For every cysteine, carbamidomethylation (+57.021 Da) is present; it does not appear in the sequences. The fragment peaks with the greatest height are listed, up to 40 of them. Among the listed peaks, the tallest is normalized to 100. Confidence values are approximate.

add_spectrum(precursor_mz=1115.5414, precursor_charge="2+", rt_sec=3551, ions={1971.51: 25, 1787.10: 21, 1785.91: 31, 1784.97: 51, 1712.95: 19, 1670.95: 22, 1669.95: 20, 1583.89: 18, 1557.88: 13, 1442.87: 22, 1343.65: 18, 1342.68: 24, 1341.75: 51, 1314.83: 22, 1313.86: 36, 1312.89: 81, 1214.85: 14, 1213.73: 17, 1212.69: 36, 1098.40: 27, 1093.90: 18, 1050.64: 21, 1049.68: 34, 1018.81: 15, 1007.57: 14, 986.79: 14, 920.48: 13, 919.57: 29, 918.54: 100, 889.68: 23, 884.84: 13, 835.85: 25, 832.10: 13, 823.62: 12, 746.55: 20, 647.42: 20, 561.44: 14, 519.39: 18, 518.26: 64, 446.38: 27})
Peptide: RFVDEVGDMYETNIDSVLK
Reliability: 99%
Not ruled out: none found
Mods: none; Chemical formula: C97H152N24O34S; Mass error: +2.6 ppm; Cleavages seen: 10 of 18; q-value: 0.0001; Source protein: Uncharacterized protein (Tb06.26G9.1150, Q586Y7); Organism: Trypanosoma brucei; Residues the ladder does not order: R1-D4, G7-D8, N13-I14, S16-K19
Assigned peaks: 446.38 -> y4; 561.44 -> y5; 889.68 -> y8; 1018.81 -> y9; 1312.89 -> y11; 1583.89 -> y14; 1712.95 -> y15; 518.26 -> b4; 647.42 -> b5; 746.55 -> b6; 918.54 -> b8; 1049.68 -> b9; 1212.69 -> b10; 1341.75 -> b11; 1442.87 -> b12; 1669.95 -> b14; 1784.97 -> b15; 519.39 -> b4 13C; 919.57 -> b8 13C; 1050.64 -> b9 13C; 1213.73 -> b10 13C; 1313.86 -> y11 13C; 1342.68 -> b11 13C; 1670.95 -> b14 13C; 1785.91 -> b15 13C

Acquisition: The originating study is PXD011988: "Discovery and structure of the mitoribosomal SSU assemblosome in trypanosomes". Source organism: Trypanosoma brucei brucei TREU927. Affinity-purified small subunit assembly intermediate of the Trypanosoma brucei mitochondrial ribosome was analysed by LC-MS/MS to inventory mitoribosomal proteins and maturation factors. The inventory supported a cryo-EM structure. No comparison groups are designed. Sample conditions: strain: TREU927; material: affinity-purified mitoribosomal small subunit assembly intermediate. Digest: trypsin. Spectrometer: LTQ Orbitrap Elite. Expect fragment mass errors of up to 0.5 m/z.